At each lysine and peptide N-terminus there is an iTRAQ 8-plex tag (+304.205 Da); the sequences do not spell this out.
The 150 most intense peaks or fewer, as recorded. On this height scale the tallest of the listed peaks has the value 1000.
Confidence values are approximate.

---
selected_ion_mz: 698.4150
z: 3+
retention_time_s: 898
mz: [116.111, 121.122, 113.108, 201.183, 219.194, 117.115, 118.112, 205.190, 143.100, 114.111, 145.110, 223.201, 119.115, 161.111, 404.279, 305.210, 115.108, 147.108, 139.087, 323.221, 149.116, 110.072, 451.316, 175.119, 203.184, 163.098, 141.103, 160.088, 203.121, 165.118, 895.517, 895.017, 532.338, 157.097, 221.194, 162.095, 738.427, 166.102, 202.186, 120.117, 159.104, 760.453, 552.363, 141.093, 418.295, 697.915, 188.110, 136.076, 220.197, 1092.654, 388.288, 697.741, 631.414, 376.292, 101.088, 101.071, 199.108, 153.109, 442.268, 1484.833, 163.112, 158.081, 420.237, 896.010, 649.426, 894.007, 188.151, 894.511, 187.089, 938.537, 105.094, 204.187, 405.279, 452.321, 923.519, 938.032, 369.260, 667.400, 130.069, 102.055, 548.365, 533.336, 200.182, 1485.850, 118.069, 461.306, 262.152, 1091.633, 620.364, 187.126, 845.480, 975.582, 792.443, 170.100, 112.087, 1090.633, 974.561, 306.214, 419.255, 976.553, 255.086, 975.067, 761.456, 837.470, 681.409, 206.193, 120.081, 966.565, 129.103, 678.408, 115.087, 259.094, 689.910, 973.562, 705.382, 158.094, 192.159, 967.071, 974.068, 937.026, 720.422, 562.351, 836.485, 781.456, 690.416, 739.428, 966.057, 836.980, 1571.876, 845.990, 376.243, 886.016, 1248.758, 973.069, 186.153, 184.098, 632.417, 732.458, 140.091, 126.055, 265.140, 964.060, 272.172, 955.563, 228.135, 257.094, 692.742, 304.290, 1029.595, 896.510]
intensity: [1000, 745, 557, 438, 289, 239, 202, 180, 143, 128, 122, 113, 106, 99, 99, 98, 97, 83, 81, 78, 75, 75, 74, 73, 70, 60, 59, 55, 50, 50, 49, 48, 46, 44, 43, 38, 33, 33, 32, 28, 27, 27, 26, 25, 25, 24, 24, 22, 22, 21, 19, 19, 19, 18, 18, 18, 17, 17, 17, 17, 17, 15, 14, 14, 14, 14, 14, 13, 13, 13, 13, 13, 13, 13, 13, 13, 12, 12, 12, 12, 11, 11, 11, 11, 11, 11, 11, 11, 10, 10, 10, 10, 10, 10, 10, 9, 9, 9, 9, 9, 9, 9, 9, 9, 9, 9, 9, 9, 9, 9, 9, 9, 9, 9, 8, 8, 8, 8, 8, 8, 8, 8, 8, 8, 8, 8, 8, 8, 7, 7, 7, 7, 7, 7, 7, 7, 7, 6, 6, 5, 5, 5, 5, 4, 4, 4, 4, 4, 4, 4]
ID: VQVEYKGETK
Match confidence: very likely
PTMs: only the fixed ones
Precursor mass error: -3.1 ppm
Bonds covered: 9 of 9
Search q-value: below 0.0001
Order taken from the database: none
Fragment assignments: 101.071 (Q immonium), 102.055 (E immonium), 113.108 (reporter), 114.111 (reporter), 115.108 (reporter), 116.111 (reporter), 117.115 (reporter), 118.112 (reporter), 119.115 (reporter), 120.117 (reporter), 121.122 (reporter), 136.076 (Y immonium), 305.210 (tag ion), 306.214 (tag ion M+1), 376.292 (a(1)), 404.279 (b(1)), 405.279 (b(1) M+1), 451.316 (y(1)), 452.321 (y(1) M+1), 532.338 (b(2)), 552.363 (y(2)), 631.414 (b(3)), 632.417 (b(3) M+1), 667.400 (y(6)(2+)), 678.408 (b(6)(2+)), 681.409 (y(3)), 692.742 (precursor-NH3(3+)), 720.422 (y(4)-H2O), 732.458 (a(4)), 738.427 (y(4)), 739.428 (y(4) M+1), 760.453 (b(4)), 761.456 (b(4) M+1), 781.456 (y(8)(2+)), 836.485 (y(9)-H2O(2+)), 836.980 (y(9)-H2O(2+) M+1), 845.480 (y(9)(2+)), 895.517 (a(5)), 923.519 (b(5))

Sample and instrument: The origin of the sample is Acanthochromis polyacanthus. The sample: material: whole brain; time: juvenile, 5 weeks old; extract: protein, tryptic peptides, SCX fractionated; mixed channels: control and elevated CO2 (short-term, long-term, inter-generational) for sensitive and tolerant parental phenotypes. Proteins were digested with trypsin. The experiment used Q Exactive HF as its mass spectrometer.